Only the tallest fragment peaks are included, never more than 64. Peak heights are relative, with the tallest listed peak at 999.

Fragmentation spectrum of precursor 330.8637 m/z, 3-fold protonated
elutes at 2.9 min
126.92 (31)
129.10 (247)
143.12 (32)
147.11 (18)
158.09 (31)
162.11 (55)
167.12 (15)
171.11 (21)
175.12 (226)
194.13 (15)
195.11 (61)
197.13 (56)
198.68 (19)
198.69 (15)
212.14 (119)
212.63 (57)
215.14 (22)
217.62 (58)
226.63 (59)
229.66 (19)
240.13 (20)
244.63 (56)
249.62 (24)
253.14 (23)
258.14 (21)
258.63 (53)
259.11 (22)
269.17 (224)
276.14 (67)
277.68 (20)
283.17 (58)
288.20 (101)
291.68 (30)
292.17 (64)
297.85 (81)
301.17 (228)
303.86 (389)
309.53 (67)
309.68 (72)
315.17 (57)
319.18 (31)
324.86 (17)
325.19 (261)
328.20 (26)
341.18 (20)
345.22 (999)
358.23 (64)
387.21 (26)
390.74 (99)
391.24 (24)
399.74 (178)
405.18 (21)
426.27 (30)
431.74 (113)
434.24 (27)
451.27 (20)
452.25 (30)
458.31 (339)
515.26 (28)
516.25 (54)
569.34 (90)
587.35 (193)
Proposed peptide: KM[+15.9949]KELGIR, probability 99%
Mods: oxidation on M2; Calculated monoisotopic mass: 989.5692 Da; Precursor mass error: +0.1 ppm; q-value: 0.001; From protein: Putative flagellar-associated protein (M1T236); Position in protein: 49-56
What each peak is: 143.12 (internal-LG-CO), 158.09 (y1-NH3), 171.11 (internal-LG), 175.12 (y1), 212.14 (b2-CH4SO), 229.66 (y4^2+), 258.63 (b4-NH3^2+), 259.11 (b2-NH3), 276.14 (b2), 288.20 (y2), 309.53 (parent-CH4SO^3+), 315.17 (b5-NH3^2+), 324.86 (parent-H2O^3+), 325.19 (parent-NH3^3+), 328.20 (y3-NH3), 345.22 (y3), 358.23 (y6^2+), 387.21 (b3-NH3), 399.74 (y7-CH4SO^2+), 405.18 (internal-M[+15.9949]KE), 431.74 (y7^2+), 458.31 (y4), 515.26 (b4-H2O), 516.25 (b4-NH3), 569.34 (y5-H2O), 587.35 (y5)

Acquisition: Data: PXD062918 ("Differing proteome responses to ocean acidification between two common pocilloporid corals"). Sample organism: Stylophora pistillata. Conditions of this sample: material: whole body tissue; treatment: seawater pCO2 ~940 ppm; time: 62 days; medium: seawater at 28 C; method: Q Exactive HF, label-free. Peptides were produced with trypsin as the protease. Fragmentation type: HCD.